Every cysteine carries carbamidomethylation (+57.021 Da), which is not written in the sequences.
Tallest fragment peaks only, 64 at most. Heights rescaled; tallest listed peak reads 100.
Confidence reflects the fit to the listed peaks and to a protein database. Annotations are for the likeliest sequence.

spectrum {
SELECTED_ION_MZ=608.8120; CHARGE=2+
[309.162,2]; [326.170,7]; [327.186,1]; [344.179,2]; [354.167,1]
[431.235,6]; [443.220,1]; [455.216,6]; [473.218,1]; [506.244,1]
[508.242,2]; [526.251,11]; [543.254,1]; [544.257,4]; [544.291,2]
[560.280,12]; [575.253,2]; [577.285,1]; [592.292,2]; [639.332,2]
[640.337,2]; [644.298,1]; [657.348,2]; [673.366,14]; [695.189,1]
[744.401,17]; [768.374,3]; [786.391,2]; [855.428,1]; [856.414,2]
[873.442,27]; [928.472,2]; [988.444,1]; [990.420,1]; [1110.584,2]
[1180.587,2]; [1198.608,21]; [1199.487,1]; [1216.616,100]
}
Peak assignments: 1216.616: p, 873.442: y7, 744.401: y6, 673.366: y5, 560.280: y4, 526.251: b4-H2O, 326.170: b2-H2O, 455.216: b3-H2O, 431.235: y3, 544.257: b4, 768.374: b6-H2O, 657.348: b5, 856.414: y7-NH3, 544.291: y8++, 786.391: b6, 639.332: b5-H2O, 344.179: b2, 543.254: y4-NH3, 473.218: b3, 855.428: y7-H2O
Call: EK[hydroxyisobutyryl]EALEQQR (0.90)
Formula: C50H85N15O20
Share of listed intensity explained: 82%
Neutral mass: 1215.609 Da
Stretches of unproven order: Q7-R9

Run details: Sample organism: Mus musculus. Recorded for this sample: material: kidney. The protease used was trypsin. The mass spectrometer was timsTOF Pro. Note that fragments of known charge are reported as if singly charged.